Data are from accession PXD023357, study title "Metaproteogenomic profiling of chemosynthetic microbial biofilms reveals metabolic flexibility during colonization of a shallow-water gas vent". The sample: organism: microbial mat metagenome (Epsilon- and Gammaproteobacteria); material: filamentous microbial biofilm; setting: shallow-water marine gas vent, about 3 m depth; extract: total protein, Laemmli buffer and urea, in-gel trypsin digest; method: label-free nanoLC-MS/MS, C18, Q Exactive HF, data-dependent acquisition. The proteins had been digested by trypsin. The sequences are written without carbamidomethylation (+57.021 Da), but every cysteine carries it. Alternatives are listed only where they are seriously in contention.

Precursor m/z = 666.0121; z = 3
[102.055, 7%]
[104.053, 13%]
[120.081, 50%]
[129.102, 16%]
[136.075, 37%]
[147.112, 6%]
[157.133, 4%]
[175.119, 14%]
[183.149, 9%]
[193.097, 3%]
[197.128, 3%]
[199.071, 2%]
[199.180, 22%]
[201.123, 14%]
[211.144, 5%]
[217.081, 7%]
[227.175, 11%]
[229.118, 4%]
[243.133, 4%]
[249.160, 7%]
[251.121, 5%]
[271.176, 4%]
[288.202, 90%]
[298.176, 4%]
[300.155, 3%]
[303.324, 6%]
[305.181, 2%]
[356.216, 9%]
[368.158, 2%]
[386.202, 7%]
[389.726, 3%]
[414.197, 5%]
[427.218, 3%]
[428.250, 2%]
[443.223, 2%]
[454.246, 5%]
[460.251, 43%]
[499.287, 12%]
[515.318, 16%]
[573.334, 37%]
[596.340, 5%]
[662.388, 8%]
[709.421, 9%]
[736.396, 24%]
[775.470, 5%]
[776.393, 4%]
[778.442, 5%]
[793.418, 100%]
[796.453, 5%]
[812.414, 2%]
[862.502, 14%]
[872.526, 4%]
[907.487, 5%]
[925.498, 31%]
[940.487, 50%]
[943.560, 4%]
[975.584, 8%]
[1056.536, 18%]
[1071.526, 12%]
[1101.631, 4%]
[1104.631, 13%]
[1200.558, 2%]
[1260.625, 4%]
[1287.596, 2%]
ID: IKADAPLSEMFGYIGDLR
Reliability: 98%
Also possible: none found
Theoretical neutral mass: 1995.0135 Da | Bond coverage: 13 of 17 | Measured neutral mass: 1995.014 Da | Order not shown by the fragments: I1-D4, G15-D16
Labelled peaks:
102.055	immonium E
104.053	immonium M
120.081	immonium F
136.075	immonium Y
175.119	y1
183.149	PL-28 internal
199.071	SE-18 internal
201.123	LS internal
211.144	PL internal
217.081	SE internal
229.118	DL internal
271.176	y2-17
288.202	y2
298.176	PLS internal
368.158	FGY internal
386.202	y3-17
389.726	b8-18(2+)
427.218	PLSE internal
428.250	b4
443.223	y4-17
454.246	b9-18(2+)
460.251	y4
499.287	b5
573.334	y5
596.340	b6
709.421	b7
736.396	y6
776.393	y7-17
778.442	b8-18
793.418	y7
796.453	b8
907.487	b9-18
925.498	b9
940.487	y8
1056.536	b10
1071.526	y9
1260.625	b12
1287.596	y11